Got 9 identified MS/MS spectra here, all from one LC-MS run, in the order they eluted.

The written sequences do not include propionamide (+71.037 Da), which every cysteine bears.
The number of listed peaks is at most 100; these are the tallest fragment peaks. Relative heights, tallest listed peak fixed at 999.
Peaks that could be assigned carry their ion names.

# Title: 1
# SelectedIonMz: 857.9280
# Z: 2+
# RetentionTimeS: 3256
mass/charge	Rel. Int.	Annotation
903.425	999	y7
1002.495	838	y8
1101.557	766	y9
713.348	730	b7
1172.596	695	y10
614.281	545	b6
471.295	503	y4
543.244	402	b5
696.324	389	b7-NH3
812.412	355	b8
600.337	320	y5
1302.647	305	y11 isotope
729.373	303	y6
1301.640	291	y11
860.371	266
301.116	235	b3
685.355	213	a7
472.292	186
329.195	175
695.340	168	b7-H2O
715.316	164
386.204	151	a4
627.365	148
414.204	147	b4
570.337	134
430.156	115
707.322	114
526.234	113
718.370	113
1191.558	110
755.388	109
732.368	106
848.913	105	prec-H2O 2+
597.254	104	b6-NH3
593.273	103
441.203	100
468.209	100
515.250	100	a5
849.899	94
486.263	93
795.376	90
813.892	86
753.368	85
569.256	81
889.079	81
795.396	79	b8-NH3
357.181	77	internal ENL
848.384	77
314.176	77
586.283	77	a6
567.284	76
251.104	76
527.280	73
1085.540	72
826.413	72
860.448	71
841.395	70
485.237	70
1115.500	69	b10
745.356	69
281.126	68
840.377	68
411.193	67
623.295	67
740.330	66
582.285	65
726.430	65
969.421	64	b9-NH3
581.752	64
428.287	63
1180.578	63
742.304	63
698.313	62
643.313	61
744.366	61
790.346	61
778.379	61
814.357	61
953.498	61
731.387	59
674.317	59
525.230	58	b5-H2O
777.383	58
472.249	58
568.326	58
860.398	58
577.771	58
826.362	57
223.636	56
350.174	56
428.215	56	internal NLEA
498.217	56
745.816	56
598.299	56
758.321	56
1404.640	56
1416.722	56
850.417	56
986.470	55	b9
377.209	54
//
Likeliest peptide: GENLEAVVCEEPQVK, probability 0.99
Error: +10.0 ppm
Further peaks fit a co-eluting peptide: SYVSSGEM[+15.9949]MVGGLAPGR, charge 2, m/z 857.40; its peaks: b2 = 251.104, y3 = 329.195, b3 = 350.174, y6 = 570.337, y8 = 726.430

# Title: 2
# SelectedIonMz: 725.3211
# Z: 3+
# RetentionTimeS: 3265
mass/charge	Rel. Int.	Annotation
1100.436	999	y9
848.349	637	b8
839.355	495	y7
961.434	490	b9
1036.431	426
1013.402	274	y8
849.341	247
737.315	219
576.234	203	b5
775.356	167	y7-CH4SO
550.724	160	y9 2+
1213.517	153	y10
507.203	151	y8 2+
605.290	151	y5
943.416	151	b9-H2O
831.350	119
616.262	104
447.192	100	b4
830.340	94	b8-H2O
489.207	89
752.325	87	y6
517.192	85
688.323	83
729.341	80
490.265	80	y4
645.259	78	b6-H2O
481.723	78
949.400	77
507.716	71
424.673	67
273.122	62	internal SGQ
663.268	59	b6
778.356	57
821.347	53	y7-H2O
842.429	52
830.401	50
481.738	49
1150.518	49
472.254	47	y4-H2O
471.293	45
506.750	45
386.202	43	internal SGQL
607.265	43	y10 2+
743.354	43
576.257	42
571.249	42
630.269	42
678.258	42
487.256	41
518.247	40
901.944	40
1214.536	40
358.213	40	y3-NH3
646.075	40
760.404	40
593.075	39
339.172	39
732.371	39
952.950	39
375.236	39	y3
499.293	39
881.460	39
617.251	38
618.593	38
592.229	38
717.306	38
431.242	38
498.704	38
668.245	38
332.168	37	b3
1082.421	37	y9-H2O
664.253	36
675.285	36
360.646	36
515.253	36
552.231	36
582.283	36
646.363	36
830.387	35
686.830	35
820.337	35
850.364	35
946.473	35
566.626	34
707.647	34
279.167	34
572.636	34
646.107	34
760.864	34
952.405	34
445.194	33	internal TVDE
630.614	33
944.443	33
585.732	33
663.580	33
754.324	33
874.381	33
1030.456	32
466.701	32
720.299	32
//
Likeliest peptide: MTVDESGQLISCSM[+15.9949]DDTVR, probability 0.99
Error: +3.6 ppm

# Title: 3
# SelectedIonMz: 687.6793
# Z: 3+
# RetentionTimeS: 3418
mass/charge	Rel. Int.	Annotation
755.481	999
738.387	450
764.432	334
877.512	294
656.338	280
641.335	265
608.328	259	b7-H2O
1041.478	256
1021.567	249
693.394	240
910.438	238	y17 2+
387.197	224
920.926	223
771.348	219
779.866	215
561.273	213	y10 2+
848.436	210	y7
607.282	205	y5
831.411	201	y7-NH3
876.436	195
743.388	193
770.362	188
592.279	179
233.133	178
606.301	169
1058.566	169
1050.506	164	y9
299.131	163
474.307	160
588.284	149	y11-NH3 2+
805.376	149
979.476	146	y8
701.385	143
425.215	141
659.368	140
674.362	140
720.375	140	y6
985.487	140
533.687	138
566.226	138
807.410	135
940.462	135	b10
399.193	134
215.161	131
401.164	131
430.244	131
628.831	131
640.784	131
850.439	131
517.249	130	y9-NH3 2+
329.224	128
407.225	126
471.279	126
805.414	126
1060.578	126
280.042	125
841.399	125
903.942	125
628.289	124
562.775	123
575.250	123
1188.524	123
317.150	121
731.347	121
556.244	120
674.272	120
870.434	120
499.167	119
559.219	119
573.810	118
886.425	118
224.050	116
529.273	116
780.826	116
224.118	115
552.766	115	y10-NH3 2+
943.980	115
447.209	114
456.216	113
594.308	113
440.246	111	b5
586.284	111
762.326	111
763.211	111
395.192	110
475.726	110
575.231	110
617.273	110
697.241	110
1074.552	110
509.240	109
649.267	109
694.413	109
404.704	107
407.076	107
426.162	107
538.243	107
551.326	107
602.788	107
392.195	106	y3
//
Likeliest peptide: AAVPTVSDQAAAMQLSQCAK, probability 0.90
Error: +6.3 ppm

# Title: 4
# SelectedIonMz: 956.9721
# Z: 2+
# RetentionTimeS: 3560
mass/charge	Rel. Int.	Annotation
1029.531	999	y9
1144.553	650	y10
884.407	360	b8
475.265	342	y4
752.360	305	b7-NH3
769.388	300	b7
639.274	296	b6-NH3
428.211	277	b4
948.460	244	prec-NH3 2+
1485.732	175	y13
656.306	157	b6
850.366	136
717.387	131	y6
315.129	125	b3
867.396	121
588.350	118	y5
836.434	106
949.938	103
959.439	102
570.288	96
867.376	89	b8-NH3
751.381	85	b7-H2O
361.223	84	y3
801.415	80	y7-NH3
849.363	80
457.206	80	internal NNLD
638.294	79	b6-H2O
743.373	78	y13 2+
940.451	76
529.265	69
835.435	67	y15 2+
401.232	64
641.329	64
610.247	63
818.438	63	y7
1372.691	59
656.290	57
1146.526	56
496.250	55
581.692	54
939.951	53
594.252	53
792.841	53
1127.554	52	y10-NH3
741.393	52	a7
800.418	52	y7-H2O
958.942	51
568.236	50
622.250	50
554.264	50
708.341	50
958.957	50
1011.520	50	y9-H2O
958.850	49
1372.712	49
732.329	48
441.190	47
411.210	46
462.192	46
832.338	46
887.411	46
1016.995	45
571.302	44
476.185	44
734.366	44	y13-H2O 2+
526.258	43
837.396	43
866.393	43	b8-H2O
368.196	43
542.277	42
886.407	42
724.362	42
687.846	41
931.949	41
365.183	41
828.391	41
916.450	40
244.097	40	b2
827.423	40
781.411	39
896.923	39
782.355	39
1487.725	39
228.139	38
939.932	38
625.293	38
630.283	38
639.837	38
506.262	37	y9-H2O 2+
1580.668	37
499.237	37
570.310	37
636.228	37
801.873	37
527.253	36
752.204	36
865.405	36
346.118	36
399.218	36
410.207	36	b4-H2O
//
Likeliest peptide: ENALNNLDPNTELNVSR, probability 0.99
Error: +0.5 ppm

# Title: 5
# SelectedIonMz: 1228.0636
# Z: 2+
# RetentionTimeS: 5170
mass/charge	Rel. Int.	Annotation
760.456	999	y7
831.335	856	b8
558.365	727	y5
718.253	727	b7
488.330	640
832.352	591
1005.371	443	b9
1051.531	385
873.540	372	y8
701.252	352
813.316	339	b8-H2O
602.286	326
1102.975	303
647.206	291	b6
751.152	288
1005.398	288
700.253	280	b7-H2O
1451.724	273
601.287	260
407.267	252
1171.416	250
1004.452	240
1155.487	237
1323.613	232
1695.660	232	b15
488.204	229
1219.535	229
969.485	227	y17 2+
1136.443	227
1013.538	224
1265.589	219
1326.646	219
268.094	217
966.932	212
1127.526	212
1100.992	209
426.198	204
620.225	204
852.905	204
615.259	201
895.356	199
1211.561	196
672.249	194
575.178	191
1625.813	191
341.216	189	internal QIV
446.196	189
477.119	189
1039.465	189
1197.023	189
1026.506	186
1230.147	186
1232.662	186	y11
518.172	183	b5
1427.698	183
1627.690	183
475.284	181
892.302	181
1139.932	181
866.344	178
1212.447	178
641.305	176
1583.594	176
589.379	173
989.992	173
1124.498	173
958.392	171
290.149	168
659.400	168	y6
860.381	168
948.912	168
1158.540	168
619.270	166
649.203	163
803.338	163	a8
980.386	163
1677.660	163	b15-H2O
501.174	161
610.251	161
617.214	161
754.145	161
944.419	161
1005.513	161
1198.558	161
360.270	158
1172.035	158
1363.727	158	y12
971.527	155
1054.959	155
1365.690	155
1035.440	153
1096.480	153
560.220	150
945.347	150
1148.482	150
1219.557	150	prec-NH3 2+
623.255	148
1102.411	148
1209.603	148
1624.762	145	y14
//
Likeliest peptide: TDDDAEAICSMCNALTTAQIVK, probability 0.99
Error: +2.0 ppm

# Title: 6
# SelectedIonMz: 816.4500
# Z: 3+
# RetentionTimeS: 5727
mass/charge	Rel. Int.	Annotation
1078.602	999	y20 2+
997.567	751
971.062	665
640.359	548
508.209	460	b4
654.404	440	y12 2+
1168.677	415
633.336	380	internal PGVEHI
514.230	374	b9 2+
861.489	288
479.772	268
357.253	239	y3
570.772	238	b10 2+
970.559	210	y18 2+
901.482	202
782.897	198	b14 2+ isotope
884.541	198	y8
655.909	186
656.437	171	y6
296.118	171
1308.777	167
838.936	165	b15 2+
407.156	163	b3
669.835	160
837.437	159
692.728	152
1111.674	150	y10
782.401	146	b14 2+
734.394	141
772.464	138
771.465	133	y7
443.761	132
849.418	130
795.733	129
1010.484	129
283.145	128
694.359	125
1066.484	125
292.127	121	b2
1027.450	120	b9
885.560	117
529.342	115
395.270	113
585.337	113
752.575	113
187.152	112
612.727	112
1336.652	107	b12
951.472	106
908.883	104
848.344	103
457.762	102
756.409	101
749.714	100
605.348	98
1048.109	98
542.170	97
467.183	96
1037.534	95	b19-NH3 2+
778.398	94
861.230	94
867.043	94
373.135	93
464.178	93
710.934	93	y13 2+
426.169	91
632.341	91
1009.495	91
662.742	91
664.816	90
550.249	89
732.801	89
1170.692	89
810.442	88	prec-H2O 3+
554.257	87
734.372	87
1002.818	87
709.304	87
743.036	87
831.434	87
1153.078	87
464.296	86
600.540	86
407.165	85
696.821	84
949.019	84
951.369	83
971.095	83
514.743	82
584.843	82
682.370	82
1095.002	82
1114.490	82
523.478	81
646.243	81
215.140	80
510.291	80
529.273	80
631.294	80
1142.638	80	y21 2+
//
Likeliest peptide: YQDTPGVEHIPVVQIDLSVPLK, probability 0.99
Error: +7.1 ppm

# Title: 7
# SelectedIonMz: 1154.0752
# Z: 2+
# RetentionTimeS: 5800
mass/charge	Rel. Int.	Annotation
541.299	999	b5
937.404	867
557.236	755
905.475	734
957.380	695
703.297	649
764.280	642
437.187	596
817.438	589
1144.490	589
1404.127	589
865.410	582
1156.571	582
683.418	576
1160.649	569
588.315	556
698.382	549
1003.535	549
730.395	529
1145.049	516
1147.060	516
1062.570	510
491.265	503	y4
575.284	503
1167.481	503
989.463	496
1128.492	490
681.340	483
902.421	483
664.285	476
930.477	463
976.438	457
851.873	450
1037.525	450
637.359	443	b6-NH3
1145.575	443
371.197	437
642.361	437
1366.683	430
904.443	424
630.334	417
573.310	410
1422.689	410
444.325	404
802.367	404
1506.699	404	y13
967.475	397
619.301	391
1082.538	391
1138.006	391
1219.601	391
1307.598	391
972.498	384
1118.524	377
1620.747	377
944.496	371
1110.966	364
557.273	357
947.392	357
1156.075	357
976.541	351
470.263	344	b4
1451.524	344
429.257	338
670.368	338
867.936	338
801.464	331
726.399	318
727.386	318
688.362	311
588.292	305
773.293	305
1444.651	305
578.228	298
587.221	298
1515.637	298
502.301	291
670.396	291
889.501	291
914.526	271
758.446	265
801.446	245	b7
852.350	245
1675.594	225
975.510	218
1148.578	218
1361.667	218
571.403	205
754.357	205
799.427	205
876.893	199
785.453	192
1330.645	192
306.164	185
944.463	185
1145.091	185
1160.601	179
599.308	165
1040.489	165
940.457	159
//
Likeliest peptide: ELLNALFSNPM[+15.9949]DDNLICAVK, probability 0.85; or none of these, probability 0.15
Error: +3.1 ppm

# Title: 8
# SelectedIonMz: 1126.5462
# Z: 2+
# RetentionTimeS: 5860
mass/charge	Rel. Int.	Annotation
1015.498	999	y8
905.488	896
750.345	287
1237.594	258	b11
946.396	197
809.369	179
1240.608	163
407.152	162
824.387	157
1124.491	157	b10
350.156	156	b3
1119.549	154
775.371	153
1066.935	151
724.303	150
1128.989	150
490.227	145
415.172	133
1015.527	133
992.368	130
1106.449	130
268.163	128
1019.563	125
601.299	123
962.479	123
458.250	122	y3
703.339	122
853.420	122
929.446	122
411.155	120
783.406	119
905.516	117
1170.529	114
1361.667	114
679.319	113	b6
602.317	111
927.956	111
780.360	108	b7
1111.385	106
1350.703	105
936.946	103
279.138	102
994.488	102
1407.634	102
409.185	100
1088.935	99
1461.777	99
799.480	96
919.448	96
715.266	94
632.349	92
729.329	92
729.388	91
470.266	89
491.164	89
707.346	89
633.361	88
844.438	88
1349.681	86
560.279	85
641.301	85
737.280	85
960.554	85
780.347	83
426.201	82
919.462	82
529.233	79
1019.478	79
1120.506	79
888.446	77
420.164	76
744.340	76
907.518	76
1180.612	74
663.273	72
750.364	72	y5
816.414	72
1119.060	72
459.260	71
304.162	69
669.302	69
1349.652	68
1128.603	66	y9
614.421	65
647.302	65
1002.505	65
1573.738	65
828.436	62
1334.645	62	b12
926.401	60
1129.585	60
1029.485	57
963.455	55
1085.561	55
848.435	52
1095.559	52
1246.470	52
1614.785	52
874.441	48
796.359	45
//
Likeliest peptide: MAFLDTTGCLIPPAYEPWR, probability 0.90
Error: -1.2 ppm

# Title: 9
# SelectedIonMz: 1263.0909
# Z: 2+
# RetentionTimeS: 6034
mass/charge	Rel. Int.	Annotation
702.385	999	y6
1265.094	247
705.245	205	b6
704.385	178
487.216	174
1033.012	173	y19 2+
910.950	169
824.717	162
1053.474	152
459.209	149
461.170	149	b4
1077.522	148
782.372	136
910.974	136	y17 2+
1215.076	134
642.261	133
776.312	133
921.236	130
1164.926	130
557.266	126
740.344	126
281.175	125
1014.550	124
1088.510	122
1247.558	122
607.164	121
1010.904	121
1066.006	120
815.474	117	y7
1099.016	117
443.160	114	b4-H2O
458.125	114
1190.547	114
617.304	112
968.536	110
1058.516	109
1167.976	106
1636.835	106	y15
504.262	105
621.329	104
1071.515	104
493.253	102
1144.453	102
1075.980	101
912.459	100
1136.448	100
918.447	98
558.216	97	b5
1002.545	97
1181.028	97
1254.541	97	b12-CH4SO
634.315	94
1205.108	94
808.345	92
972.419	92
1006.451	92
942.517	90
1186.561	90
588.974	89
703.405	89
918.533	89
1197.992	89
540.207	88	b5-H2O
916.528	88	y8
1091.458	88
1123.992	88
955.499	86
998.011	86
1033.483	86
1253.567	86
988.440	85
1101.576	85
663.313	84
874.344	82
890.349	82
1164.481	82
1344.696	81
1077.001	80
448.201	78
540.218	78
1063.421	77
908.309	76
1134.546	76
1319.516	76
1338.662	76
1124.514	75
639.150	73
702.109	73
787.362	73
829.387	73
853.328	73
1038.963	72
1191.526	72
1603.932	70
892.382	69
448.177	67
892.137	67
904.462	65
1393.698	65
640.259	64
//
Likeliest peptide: [-17.0265]-QFDSPM[+15.9949]PSPFQGGSFTLPLDVMK, probability 0.90
Error: +0.7 ppm

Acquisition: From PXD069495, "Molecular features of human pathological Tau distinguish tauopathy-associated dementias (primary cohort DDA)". The sample originates from Homo sapiens. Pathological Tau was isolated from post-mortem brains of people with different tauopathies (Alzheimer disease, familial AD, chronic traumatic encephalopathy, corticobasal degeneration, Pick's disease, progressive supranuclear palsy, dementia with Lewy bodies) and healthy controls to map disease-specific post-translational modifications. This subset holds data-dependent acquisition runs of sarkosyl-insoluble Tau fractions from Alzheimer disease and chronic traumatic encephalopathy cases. Sample details: material: cerebral cortex; clinical group: Alzheimer disease; extract: sarkosyl-insoluble fraction. The peptides come from proteins digested with trypsin. Spectra from timsTOF Pro.